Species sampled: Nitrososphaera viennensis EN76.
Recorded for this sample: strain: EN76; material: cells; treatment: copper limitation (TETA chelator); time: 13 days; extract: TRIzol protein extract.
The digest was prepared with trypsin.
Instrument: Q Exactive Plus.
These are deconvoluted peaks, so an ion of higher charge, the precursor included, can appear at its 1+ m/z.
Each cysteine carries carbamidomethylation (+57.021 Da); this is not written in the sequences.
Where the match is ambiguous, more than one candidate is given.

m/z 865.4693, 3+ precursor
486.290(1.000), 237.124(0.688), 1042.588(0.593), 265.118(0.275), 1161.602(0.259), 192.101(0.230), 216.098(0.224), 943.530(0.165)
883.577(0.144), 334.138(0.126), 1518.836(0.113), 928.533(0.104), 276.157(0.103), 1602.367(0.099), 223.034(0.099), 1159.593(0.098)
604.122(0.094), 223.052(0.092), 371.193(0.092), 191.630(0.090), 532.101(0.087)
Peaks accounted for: 216.098 (int SQ), 237.124 (a2), 265.118 (b2), 276.157 (y2), 334.138 (b3-H2O), 371.193 (int QIE), 486.290 (y4), 928.533 (y8), 1518.836 (y13)
Peptide call: YTSQIEQIIAYLDKLDTIPLEK
Estimated probability: 60%